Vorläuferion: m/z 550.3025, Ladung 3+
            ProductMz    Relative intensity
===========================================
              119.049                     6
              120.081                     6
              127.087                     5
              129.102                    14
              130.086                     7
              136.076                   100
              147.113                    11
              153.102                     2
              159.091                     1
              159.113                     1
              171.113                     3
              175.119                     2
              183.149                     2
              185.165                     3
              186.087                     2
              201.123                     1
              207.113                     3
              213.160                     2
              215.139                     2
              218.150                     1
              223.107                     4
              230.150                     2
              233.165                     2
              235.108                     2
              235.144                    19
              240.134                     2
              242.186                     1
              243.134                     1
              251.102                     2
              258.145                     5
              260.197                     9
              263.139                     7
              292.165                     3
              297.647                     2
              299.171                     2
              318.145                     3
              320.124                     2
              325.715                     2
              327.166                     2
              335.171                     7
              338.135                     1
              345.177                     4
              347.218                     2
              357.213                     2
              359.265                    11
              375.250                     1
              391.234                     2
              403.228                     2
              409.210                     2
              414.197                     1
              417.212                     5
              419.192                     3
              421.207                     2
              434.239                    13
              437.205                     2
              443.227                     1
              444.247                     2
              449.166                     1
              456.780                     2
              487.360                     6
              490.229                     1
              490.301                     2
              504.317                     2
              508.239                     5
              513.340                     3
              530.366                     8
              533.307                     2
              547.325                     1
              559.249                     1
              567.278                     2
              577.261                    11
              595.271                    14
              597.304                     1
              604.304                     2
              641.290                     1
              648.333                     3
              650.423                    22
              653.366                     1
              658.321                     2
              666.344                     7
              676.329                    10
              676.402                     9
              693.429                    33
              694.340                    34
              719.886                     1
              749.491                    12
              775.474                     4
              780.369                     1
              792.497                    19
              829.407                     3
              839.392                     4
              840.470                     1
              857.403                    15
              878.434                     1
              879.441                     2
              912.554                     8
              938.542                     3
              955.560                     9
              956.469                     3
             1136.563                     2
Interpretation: KESYSVYVYK[+43.0058]VLK
Confidence in the match: good
Lower-ranked matches: none found
Modified residues: carbamylation on K10 | Molecular formula: C78H121N17O22 | Mass error: -0.9 ppm | Backbone bonds with an ion: 11 of 12 | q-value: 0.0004 | Measured neutral mass: 1647.886 Da
Labelled peaks:
| m/z | ion |
|---|---|
| 129.102 | y1-H2O |
| 130.086 | y1-NH3 |
| 136.076 | imm. Y |
| 147.113 | y1 |
| 185.165 | int. VL-CO |
| 213.160 | int. VL |
| 223.107 | int. SY-CO |
| 230.150 | a2 |
| 235.144 | int. VY-CO |
| 240.134 | b2-H2O |
| 242.186 | y2-H2O |
| 251.102 | int. SY |
| 258.145 | b2 |
| 260.197 | y2 |
| 263.139 | int. VY |
| 320.124 | int. SYS-H2O |
| 327.166 | b3-H2O |
| 335.171 | int. YK[+43.0058] |
| 338.135 | int. SYS |
| 345.177 | b3 |
| 347.218 | y5++ |
| 359.265 | y3 |
| 434.239 | int. VYK[+43.0058] |
| 437.205 | int. SYSV |
| 490.229 | b4-H2O |
| 508.239 | b4 |
| 513.340 | y4-NH3 |
| 530.366 | y4 |
| 533.307 | int. VYK[+43.0058]V |
| 547.325 | int. YK[+43.0058]VL |
| 567.278 | a5 |
| 577.261 | b5-H2O |
| 595.271 | b5 |
| 597.304 | int. YVYK[+43.0058] |
| 666.344 | a6 |
| 676.329 | b6-H2O |
| 676.402 | y5-NH3 |
| 693.429 | y5 |
| 694.340 | b6 |
| 775.474 | y6-NH3 |
| 792.497 | y6 |
| 829.407 | a7 |
| 839.392 | b7-H2O |
| 857.403 | b7 |
| 938.542 | y7-NH3 |
| 955.560 | y7 |
| 956.469 | b8 |

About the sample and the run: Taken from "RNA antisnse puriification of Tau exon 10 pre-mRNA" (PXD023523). The analysed material came from Homo sapiens. The sample: strain: SH-SY5Y; material: cells; genotype: stably expressing Tau minigene; treatment: Tau minigene pre-mRNA probe pull-down; extract: RNA antisense purification after UV crosslinking. The enzyme used for digestion was trypsin. Instrument: Q Exactive HF; fragmentation: HCD.